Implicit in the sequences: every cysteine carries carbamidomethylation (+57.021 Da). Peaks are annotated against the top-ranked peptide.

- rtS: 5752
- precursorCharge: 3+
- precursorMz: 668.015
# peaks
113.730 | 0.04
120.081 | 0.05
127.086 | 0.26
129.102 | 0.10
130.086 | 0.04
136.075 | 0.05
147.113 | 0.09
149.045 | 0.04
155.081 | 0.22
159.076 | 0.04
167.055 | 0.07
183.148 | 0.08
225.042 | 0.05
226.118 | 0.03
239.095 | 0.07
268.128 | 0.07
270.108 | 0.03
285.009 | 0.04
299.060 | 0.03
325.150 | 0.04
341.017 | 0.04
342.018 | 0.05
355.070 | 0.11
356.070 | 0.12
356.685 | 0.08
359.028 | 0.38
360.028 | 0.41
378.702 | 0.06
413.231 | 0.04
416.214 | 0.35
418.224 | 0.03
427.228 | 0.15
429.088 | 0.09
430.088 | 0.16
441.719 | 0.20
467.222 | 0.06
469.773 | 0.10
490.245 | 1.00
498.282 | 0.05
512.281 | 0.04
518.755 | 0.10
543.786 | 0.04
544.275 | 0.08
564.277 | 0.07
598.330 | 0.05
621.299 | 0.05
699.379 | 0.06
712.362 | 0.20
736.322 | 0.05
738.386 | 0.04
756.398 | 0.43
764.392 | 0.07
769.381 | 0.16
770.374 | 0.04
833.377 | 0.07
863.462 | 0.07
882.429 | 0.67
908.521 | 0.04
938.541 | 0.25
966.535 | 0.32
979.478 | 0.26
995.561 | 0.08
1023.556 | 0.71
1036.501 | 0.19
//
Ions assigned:
* 127.086 = int. GP-CO
* 129.102 = y1-H2O
* 130.086 = y1-NH3
* 147.113 = y1
* 155.081 = int. GP
* 159.076 = int. TG
* 226.118 = int. GPA
* 268.128 = int. GPP[Oxidation]
* 270.108 = int. PGD
* 325.150 = int. GPP[Oxidation]G
* 356.685 = y8²⁺
* 378.702 = b8²⁺
* 416.214 = y4
* 418.224 = b9-H2O²⁺
* 427.228 = b9²⁺
* 441.719 = y10²⁺
* 467.222 = int. P[Oxidation]GPAGA
* 490.245 = y11²⁺
* 512.281 = b11²⁺
* 518.755 = y12²⁺
* 544.275 = y6
* 598.330 = b6
* 699.379 = b7
* 712.362 = y8
* 738.386 = b8-H2O
* 756.398 = b8
* 769.381 = y9
* 882.429 = y10
* 938.541 = a10
* 966.535 = b10
* 979.478 = y11
* 995.561 = a11
* 1023.556 = b11
* 1036.501 = y12
Proposed peptide: DGVRGLTGPIGPP[Oxidation]GPAGAPGDK 0.90
Monoisotopic mass: 2001.0280 Da
Explained intensity: 72%
Species: Homo sapiens
Observed mass: 2001.023 Da

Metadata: Origin (species): Homo sapiens. Recorded for this sample: material: brain; extract: sarkosyl-insoluble fraction; method: label-free LC-MS/MS, Q Exactive Plus. Proteolytic enzyme: trypsin. Frag. method: HCD.